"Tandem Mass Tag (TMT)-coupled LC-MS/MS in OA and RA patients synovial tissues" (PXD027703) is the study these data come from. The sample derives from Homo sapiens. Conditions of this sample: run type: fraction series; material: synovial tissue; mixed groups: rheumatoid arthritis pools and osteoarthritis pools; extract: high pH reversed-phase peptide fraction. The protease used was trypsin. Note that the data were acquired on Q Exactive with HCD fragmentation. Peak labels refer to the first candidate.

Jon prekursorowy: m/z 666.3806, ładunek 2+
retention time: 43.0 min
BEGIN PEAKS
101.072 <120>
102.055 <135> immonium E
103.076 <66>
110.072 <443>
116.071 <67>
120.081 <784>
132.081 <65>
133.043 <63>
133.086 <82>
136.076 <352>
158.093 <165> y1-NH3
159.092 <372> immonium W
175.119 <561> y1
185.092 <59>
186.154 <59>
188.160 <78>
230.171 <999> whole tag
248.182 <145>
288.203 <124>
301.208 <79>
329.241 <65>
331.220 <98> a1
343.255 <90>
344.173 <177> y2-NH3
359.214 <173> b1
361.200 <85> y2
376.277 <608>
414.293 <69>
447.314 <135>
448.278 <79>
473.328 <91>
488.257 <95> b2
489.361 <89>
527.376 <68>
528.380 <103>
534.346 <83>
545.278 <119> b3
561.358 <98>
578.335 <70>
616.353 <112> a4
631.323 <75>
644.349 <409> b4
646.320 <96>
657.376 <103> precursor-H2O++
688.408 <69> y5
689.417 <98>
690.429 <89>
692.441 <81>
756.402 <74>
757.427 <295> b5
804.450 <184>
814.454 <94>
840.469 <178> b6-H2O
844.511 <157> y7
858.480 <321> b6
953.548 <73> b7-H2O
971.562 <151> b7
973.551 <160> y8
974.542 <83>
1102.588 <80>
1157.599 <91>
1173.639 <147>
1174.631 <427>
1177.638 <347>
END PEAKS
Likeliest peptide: (+229.16)-EEGVLTLWR (99%)
Elemental formula: C58[13C]4H99N14[15N]O17; Mass error: +1.4 ppm; Intensity explained: 45%; Cleavages seen: 8 of 8; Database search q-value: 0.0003; Taxon: Homo sapiens; Order not fixed by the main ion series: none